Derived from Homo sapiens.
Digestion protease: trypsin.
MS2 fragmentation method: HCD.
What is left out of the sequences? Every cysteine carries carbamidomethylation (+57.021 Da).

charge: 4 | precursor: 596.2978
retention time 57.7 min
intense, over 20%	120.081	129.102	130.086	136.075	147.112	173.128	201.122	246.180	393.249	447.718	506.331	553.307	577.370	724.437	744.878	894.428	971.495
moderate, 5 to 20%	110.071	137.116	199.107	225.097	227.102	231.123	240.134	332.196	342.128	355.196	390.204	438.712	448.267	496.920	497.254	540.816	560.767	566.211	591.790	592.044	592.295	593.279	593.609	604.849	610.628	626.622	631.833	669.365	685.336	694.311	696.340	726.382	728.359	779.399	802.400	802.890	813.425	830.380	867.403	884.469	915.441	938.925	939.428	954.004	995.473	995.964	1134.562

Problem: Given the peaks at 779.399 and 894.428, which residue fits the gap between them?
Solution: The residue mass of aspartate (D) is 115.027, which matches the gap of 115.029.

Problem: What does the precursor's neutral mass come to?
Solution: 2381.162 Da; that is (m/z − 1.00728) times 4.

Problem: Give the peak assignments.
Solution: 120.081 imm F; 173.128 a2+; 129.102 y1-H2O+; 147.112 y1+; 744.878 y12++; 447.718 b8++; 553.307 b5+; 130.086 y1-NH3+; 136.075 imm Y; 246.180 y2+; 577.370 y5+; 393.249 y3+; 971.495 y8+; 724.437 y6+; 506.331 y4+; 894.428 b8+; 201.122 b2+; 939.428 b16++ M+1; 227.102 int. PE; 1134.562 y9+; 110.071 imm H; 592.044 precursor-NH3++++; 497.254 y12+++ M+1; 448.267 b4-H2O+; 342.128 int. PED; 938.925 b16++; 199.107 int. PE-CO; 610.628 y15+++; 225.097 int. HS; 496.920 y12+++; 355.196 int. PEK; 592.295 precursor-NH3++++ M+1; 438.712 b8-H2O++; 884.469 y7+; 332.196 int. FAL; 631.833 y10++; 779.399 b7+; 915.441 y15++; 390.204 b7++; 995.473 b17++; 560.767 b10++; 591.790 precursor-H2O++++

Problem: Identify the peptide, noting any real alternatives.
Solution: SLKHSPEDPEKYSCFALFVK, almost certain, 99%

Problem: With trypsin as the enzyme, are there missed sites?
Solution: Count: 2. Location: after K3 and K11.

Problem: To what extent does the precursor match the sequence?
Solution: Calc. m/z 596.3004, error -4.4 ppm.

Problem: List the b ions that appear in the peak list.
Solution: b2, b5, b7, b8, b10, b16 and b17.

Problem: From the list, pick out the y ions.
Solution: y1, y2, y3, y4, y5, y6, y7, y8, y9, y10, y12 and y15.